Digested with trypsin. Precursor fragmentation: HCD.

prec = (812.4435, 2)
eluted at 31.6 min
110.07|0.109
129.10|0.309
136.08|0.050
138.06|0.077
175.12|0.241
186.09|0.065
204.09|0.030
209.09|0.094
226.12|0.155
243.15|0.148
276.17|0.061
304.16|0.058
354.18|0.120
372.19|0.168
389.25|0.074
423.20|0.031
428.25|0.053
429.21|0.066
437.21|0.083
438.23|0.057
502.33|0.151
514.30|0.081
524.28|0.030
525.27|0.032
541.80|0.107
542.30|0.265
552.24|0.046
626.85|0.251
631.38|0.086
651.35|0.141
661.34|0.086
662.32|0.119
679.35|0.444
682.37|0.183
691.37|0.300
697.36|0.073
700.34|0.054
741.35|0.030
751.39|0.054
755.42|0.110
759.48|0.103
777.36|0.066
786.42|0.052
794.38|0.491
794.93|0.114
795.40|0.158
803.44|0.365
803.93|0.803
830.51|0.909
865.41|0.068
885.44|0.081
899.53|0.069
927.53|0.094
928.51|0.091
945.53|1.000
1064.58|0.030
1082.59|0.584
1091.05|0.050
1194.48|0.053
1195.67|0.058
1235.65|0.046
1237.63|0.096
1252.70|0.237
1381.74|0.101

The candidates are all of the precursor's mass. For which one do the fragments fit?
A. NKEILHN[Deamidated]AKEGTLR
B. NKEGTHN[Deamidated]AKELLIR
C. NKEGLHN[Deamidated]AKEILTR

The answer is NKEGLHN[Deamidated]AKEILTR, option C.

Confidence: secure
Peaks accounted for: 110.07 imm. H, 175.12 y1, 226.12 b2-NH3, 243.15 b2, 276.17 y2, 354.18 b3-H2O, 372.19 b3, 389.25 y3, 423.20 internal GLHN[Deamidated], 428.25 internal KEGL, 429.21 b4, 437.21 internal EGLH, 502.33 y4, 514.30 a5, 524.28 b5-H2O, 525.27 b5-NH3, 541.80 y9^2, 542.30 b5, 626.85 y11^2, 631.38 y5, 651.35 a6, 661.34 b6-H2O, 662.32 b6-NH3, 679.35 b6, 682.37 y12-H2O^2, 691.37 y12^2, 755.42 y13^2, 759.48 y6, 777.36 b7-NH3, 794.38 b7, 803.44 prec-H2O^2, 803.93 prec-NH3^2, 830.51 y7, 865.41 b8, 927.53 y8-H2O, 928.51 y8-NH3, 945.53 y8, 1064.58 y9-H2O, 1082.59 y9, 1195.67 y10, 1252.70 y11, 1381.74 y12